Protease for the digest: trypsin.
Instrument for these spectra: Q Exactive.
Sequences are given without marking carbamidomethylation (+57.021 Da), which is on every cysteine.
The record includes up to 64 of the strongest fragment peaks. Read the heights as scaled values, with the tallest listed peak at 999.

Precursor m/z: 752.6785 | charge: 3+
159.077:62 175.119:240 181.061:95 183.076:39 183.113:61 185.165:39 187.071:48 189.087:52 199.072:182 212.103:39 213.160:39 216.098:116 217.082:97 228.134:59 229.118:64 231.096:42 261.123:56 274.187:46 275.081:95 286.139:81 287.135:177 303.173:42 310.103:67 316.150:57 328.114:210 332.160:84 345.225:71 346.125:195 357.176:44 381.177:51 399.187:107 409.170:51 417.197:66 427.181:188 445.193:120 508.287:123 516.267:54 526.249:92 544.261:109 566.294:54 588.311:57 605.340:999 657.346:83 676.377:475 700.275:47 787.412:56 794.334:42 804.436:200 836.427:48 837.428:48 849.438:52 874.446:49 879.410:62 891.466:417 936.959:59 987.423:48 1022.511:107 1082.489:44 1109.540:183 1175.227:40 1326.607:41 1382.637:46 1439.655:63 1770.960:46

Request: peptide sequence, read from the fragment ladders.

Precursor m/z 752.6785 at 3+ works out to 2255.014 Da neutral mass.

With water plus a proton (19.018) as the starting point, the y ladder from the C-terminus reads:
y1 175.119: +156.101 = R
y2 274.187: +99.068 = V
y3 345.225: +71.038 = A
y4 508.287: +163.062 = Y
y5 605.340: +97.053 = P
y6 676.377: +71.037 = A
y7 804.436: +128.059 = Q
y8 891.466: +87.030 = S
y9 1022.511: +131.045 = M
y10 1109.540: +87.029 = S
y? 1382.637: +273.097 = a gap (could be C(+57.02) + L/I, or S + W, in either order)
y? 1439.655: +57.018 = G
How far from the last y ion to MH+? 816.37 = an unread stretch

For the b series, read from the N-terminus and start from a proton (1.007):
b2 217.082: +216.075 = a gap (could be D + T, or E + S, in either order)
b3 346.125: +129.043 = E
b4 445.193: +99.068 = V
b5 544.261: +99.068 = V
b6 657.346: +113.085 = L/I

Between the cleavages of b 657.346 and y 1439.655, by the precursor mass: 160.03 = C(+57.02)

That gives {216.075}EVVLCG{273.097}SMSQAPYAVR; these steps do not settle the rest. Any L could be I.

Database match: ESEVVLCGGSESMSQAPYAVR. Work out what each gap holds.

ES accounts for the 216.075 gap (calc. 216.075).
GSE accounts for the 273.097 gap (calc. 273.096).
Calculated mass 2255.020 Da; observed 2255.014 Da.

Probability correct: 0.99
Peak assignments:
  175.119 y1
  185.165 VL-CO internal
  189.087 a2
  199.072 b2-H2O
  213.160 VL internal
  216.098 SQ internal
  217.082 b2
  229.118 EV internal
  261.123 PY internal
  274.187 y2
  275.081 CGG internal
  287.135 SQA internal
  303.173 y5++
  316.150 SEV internal
  328.114 b3-H2O
  332.160 APY internal
  345.225 y3
  346.125 b3
  417.197 a4
  427.181 b4-H2O
  445.193 b4
  508.287 y4
  516.267 a5
  526.249 b5-H2O
  544.261 b5
  588.311 y5-NH3
  605.340 y5
  657.346 b6
  676.377 y6
  787.412 y7-NH3
  804.436 y7
  874.446 y8-NH3
  891.466 y8
  1022.511 y9
  1109.540 y10
  1382.637 y13
  1439.655 y14